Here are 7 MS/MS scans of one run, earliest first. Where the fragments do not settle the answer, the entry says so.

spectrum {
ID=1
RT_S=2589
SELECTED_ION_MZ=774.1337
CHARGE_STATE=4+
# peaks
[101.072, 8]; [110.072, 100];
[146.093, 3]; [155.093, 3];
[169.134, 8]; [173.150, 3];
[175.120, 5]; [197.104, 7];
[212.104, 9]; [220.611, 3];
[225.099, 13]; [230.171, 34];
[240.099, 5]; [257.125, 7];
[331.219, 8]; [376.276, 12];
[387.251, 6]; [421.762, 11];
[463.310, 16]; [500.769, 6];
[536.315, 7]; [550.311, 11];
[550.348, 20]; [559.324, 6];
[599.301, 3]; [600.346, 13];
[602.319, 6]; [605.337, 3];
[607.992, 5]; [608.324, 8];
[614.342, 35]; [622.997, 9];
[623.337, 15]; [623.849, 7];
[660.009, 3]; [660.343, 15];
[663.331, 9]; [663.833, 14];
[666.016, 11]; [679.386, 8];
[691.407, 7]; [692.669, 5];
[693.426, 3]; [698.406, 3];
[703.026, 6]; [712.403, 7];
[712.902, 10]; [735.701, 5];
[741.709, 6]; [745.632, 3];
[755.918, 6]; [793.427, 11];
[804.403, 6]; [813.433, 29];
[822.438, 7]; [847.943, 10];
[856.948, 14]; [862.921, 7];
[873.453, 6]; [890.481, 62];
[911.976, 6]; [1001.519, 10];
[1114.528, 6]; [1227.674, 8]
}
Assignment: [+229.1629]-GK[+229.1629]ES[+79.9663]QEQPVSDSHQQPNESSK[+229.1629] 99%
Assignments: 376.276 is y1 | 463.310 is y2 | 679.386 is y4 | 793.427 is y5 | 890.481 is y6 | 387.251 is b3++ | 599.301 is b6++ | 663.331 is b7++ | 692.669 is b14+++ | 873.453 is y6-NH3 | 1001.519 is y7-NH3 | 500.769 is y7-H2O++ | 421.762 is b4-H3PO4++ | 550.311 is b6-H3PO4++ | 1227.674 is b7-H3PO4 | 614.342 is b7-H3PO4++ | 712.403 is b9-H3PO4++ | 755.918 is b10-H3PO4++ | 813.433 is b11-H3PO4++ | 856.948 is b12-H3PO4++ | 197.104 is int SH-CO | 212.104 is int PN | 225.099 is int SH | 257.125 is int QQ | 101.072 is Imm-Q | 110.072 is Imm-H | 230.171 is intact tag | 663.833 is b7++ isotope | 712.902 is b9-H3PO4++ isotope

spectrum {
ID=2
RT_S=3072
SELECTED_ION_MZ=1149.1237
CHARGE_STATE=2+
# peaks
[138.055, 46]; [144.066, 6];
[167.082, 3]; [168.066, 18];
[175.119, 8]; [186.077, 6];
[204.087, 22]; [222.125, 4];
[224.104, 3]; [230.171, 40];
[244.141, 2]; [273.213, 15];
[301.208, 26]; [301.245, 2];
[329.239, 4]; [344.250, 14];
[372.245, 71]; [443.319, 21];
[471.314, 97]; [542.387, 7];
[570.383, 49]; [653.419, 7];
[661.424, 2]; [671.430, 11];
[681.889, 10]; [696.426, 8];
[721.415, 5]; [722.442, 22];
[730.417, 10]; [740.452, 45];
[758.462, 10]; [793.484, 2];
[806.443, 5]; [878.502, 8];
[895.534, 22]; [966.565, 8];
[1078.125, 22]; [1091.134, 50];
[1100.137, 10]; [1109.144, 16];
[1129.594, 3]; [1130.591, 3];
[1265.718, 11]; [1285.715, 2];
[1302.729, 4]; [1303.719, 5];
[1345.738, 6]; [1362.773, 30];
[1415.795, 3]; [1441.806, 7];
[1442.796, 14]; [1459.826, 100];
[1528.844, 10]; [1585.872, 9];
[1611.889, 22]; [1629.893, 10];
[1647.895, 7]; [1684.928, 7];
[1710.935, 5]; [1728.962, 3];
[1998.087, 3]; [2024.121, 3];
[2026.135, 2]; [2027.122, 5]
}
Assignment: [+229.1629]-AAVVTS[+79.9663]PPPTTAPHK[+229.1629]ER 99%
Assignments: 175.119 is y1 | 661.424 is y3 | 895.534 is y5 | 966.565 is y6 | 1265.718 is y9 | 1362.773 is y10 | 681.889 is y10++ | 1459.826 is y11 | 730.417 is y11++ | 301.208 is b1 | 372.245 is b2 | 471.314 is b3 | 570.383 is b4 | 671.430 is b5 | 1129.594 is b9 | 878.502 is y5-NH3 | 1345.738 is y10-NH3 | 1441.806 is y11-H2O | 1442.796 is y11-NH3 | 721.415 is y11-H2O++ | 1528.844 is y12-H3PO4 | 1629.893 is y13-H3PO4 | 1728.962 is y14-H3PO4 | 653.419 is b5-H2O | 740.452 is b6-H3PO4 | 273.213 is a1 | 344.250 is a2 | 443.319 is a3 | 542.387 is a4 | 1100.137 is precursor-H3PO4++ | 230.171 is intact tag | 1130.591 is b9 isotope

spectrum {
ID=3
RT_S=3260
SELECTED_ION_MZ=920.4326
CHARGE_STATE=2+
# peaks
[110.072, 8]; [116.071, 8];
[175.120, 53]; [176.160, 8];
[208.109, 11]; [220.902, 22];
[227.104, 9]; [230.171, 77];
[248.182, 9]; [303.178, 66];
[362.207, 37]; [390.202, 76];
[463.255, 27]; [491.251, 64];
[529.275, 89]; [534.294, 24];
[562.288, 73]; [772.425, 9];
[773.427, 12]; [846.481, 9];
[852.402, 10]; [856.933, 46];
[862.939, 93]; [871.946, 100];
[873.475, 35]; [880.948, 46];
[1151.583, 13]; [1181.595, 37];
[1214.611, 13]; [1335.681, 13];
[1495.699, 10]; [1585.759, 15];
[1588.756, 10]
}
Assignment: [+229.1629]-C[+57.0215]TAPLTPSSS[+79.9663]PEQR 70%; or [+229.1629]-C[+57.0215]TAPLTPS[+79.9663]SSPEQR 15%; or [+229.1629]-C[+57.0215]TAPLTPSS[+79.9663]SPEQR 10%
The doubt is over which residue is modified.
Assignments, taking the likeliest candidate: 175.120 is y1 | 303.178 is y2 | 529.275 is y4 | 390.202 is b1 | 491.251 is b2 | 562.288 is b3 | 772.425 is b5 | 873.475 is b6 | 362.207 is a1 | 463.255 is a2 | 534.294 is a3 | 227.104 is int PE | 230.171 is intact tag

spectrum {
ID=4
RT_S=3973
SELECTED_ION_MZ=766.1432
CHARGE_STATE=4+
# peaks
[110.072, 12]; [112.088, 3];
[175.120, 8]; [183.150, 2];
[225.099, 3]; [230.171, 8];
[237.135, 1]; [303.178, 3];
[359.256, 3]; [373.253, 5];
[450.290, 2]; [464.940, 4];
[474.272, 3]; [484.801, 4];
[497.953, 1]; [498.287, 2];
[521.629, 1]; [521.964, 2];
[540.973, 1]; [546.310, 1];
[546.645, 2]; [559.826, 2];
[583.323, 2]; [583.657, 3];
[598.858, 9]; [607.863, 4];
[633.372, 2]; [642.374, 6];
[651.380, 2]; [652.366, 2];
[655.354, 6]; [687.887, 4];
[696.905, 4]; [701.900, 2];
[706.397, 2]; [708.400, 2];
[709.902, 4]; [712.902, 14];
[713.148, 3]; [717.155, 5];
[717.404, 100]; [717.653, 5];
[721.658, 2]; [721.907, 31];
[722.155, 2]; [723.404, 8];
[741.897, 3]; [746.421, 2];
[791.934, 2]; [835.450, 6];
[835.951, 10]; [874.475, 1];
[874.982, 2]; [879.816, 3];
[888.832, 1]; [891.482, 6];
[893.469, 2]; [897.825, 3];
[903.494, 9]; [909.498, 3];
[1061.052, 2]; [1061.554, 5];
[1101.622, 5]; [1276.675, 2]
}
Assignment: [+229.1629]-GTK[+229.1629]PGS[+79.9663]LDSHAAGQPLPRPSVS[+79.9663]QR 50%; or [+229.1629]-GTK[+229.1629]PGS[+79.9663]LDSHAAGQPLPRPS[+79.9663]VSQR 45%
The doubt is over which residue is modified.
Assignments, taking the likeliest candidate: 175.120 is y1 | 303.178 is y2 | 721.658 is y19+++ | 373.253 is b3++ | 450.290 is b5++ | 655.354 is y6-H3PO4 | 559.826 is y10-H3PO4++ | 652.366 is y12-H3PO4++ | 687.887 is y13-H3PO4++ | 723.404 is y14-H3PO4++ | 791.934 is y15-H3PO4++ | 835.450 is y16-H3PO4++ | 484.801 is b6-H3PO4++ | 1276.675 is b8-H2O | 598.858 is b8-H3PO4++ | 642.374 is b9-H3PO4++ | 746.421 is b11-H3PO4++ | 874.475 is b14-H3PO4++ | 110.072 is Imm-H | 112.088 is Imm-R-NH3 | 230.171 is intact tag | 835.951 is y16-H3PO4++ isotope | 874.982 is b14-H3PO4++ isotope

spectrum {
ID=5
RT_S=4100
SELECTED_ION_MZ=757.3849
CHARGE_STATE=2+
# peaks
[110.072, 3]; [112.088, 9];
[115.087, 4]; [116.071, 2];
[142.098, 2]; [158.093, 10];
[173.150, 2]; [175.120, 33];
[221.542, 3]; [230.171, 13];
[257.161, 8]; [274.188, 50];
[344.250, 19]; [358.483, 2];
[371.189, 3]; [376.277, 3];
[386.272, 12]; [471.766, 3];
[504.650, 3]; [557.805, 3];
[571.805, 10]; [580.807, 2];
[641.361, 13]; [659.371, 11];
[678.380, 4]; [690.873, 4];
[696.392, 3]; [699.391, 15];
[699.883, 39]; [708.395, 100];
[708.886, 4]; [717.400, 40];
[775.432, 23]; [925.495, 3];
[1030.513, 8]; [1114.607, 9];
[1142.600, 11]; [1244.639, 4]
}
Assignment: [+229.1629]-RAS[+79.9663]DTLSAEVR 95%
Assignments: 175.120 is y1 | 274.188 is y2 | 775.432 is y7 | 386.272 is b1 | 158.093 is y1-NH3 | 257.161 is y2-NH3 | 1030.513 is y10-H3PO4 | 641.361 is b4-H3PO4 | 471.766 is b7-H3PO4++ | 1142.600 is b9-H3PO4 | 571.805 is b9-H3PO4++ | 708.395 is precursor-H3PO4++ | 112.088 is Imm-R-NH3 | 230.171 is intact tag

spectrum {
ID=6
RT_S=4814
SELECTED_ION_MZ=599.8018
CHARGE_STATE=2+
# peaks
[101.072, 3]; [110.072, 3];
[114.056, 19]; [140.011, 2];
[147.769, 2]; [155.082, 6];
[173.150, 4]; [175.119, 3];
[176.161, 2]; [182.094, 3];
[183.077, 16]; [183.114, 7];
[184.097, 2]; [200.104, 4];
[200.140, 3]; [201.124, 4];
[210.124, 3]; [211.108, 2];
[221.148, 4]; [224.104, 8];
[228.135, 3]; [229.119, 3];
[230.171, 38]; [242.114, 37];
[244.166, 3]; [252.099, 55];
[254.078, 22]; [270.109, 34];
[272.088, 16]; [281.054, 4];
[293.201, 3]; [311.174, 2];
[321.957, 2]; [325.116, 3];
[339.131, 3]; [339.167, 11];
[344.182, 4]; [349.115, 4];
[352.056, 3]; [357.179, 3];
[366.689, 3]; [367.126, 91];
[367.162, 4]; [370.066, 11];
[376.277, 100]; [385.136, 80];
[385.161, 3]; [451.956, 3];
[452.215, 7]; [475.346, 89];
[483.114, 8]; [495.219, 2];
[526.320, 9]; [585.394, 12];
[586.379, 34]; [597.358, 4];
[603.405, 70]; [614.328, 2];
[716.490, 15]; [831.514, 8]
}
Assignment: [+42.0106]-AS[+79.9663]SDIQVK[+229.1629] 90%; or [+42.0106]-ASS[+79.9663]DIQVK[+229.1629] 10%
The doubt is over which residue is modified.
Assignments, taking the likeliest candidate: 376.277 is y1 | 475.346 is y2 | 603.405 is y3 | 716.490 is y4 | 831.514 is y5 | 114.056 is b1 | 281.054 is b2 | 483.114 is b4 | 585.394 is y3-H2O | 586.379 is y3-NH3 | 183.077 is b2-H3PO4 | 270.109 is b3-H3PO4 | 385.136 is b4-H3PO4 | 200.140 is int QV-CO | 201.124 is int DI-CO | 228.135 is int QV | 229.119 is int DI | 352.056 is int S[+79.9663]SD-H2O | 357.179 is int DIQ | 370.066 is int S[+79.9663]SD | 101.072 is Imm-Q | 230.171 is intact tag

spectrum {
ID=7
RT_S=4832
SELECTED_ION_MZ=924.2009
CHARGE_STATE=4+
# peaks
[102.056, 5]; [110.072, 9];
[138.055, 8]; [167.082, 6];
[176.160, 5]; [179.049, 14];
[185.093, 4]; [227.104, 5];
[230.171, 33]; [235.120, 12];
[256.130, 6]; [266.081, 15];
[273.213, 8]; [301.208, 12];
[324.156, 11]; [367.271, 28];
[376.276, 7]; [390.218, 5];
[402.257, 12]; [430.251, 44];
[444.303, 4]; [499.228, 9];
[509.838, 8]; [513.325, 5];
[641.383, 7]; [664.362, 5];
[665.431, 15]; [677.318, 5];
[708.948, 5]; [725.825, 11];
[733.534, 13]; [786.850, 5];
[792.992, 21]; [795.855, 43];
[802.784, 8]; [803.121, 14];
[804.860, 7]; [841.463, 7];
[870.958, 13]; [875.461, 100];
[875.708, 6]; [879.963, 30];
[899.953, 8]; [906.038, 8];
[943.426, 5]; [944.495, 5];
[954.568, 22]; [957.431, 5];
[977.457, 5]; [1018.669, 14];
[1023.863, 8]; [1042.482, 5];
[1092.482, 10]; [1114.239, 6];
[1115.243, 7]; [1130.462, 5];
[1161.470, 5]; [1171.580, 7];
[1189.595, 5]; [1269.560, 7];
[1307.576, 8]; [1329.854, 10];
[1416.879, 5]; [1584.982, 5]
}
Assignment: [+229.1629]-AEPHS[+79.9663]EDDSRDAS[+79.9663]PPEPASPTIGLDK[+229.1629]K[+229.1629] 90%; or [+229.1629]-AEPHSEDDS[+79.9663]RDAS[+79.9663]PPEPASPTIGLDK[+229.1629]K[+229.1629] 5%
The doubt is over which residue is modified.
Assignments, taking the likeliest candidate: 376.276 is y1 | 733.534 is y2 | 367.271 is y2++ | 1018.669 is y5 | 509.838 is y5++ | 1329.854 is y8 | 665.431 is y8++ | 1416.879 is y9 | 708.948 is y9++ | 1584.982 is y11 | 792.992 is y11++ | 906.038 is y13++ | 954.568 is y14++ | 301.208 is b1 | 430.251 is b2 | 664.362 is b4 | 977.457 is b7-H3PO4 | 1092.482 is b8-H3PO4 | 725.825 is b11-H3PO4++ | 273.213 is a1 | 402.257 is a2 | 256.130 is int PAS | 324.156 is int PPE | 102.056 is Imm-E | 110.072 is Imm-H | 230.171 is intact tag

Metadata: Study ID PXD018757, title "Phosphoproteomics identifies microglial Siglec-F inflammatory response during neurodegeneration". The sample originates from Mus musculus. Experimental condition: method: TMT labelled, phosphopeptide enrichment, LC-MS/MS. Proteins were subjected to digestion with trypsin. Fragmentation mode: HCD.